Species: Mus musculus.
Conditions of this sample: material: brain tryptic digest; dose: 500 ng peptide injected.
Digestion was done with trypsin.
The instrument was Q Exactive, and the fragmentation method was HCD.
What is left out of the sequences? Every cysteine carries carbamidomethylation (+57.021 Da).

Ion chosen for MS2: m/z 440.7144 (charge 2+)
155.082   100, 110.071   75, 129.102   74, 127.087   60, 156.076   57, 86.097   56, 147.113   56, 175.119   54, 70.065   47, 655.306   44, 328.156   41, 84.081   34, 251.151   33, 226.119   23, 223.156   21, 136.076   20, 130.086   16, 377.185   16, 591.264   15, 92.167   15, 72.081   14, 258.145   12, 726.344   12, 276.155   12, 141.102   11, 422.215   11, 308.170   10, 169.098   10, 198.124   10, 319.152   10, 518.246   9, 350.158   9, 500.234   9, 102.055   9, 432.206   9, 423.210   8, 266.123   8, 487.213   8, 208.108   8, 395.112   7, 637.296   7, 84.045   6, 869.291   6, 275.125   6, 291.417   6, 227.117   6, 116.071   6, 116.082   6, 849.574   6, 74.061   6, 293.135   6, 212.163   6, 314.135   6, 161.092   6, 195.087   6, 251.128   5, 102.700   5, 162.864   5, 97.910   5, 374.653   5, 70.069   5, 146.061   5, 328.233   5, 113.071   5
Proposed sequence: GPAPAHGHH
Chance of being right: 0.99
Modifications: none | Precursor error: +4.8 ppm | Bond coverage: 6 of 8 | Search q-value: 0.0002 | Protein match: ATP synthase F(0) complex subunit j, mitochondrial (Atp5mj, P56379) | Species: Mus musculus | Neutral mass: 879.414 Da | Order not fixed by the main ion series: G1-P2, P4-A5
Peak annotations: 70.065 (imm(P)) | 110.071 (imm(H)) | 127.087 (a2) | 141.102 (internal-PA-CO) | 155.082 (b2) | 156.076 (y1) | 169.098 (internal-PA) | 195.087 (internal-HG) | 198.124 (a3) | 208.108 (b3-H2O) | 226.119 (b3) | 266.123 (internal-AHG) | 275.125 (y2-H2O) | 293.135 (y2) | 328.156 (y6^2) | 350.158 (y3) | 487.213 (y4) | 500.234 (internal-PAHGH) | 655.306 (y6) | 726.344 (y7)